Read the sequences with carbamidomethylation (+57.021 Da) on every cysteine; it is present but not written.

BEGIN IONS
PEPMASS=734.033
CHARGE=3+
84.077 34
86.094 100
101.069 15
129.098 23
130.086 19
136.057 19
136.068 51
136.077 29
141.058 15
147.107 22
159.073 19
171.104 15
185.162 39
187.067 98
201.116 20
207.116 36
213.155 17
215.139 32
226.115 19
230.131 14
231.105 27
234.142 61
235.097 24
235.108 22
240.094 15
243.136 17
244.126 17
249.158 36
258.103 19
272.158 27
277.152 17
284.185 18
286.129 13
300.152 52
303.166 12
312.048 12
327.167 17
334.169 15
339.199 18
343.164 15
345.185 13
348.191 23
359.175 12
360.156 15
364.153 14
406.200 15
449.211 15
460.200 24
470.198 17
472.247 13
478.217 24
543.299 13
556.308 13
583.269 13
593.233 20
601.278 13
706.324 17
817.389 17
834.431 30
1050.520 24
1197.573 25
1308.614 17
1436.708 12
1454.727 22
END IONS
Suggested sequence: DALVAYLEQFTDKLDEDSK 0.90
Modifications: none; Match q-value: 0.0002; Neutral mass: 2199.077 Da; Order taken from the database: D1-L3, V4-Q9, F10-D12, E16-D17, S18-K19
Assigned peaks: y2 = 234.142, y4 = 478.217, y5 = 593.233, y6 = 706.324, y7 = 834.431, y10 = 1197.573, b3 = 300.152, y1-NH3 = 130.086, y4-H2O = 460.200, y7-NH3 = 817.389, y11-NH3 = 1308.614, a3 = 272.158, int(AYL) = 348.191, int(YLE) = 406.200, imm L/I = 86.094, imm Y = 136.077

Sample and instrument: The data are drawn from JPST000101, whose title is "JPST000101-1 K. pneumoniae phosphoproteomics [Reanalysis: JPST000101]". Sample species: Klebsiella pneumoniae. Phosphoproteomics of bacteria using a phosphopeptide enrichment protocol designed to identify over 1000 phosphopeptides from a single bacterial sample, used to define serine/threonine phosphorylation motifs. Sample conditions: extract: phosphopeptide enrichment. The protein sample was treated with trypsin for digestion. Which instrument? TripleTOF 5600.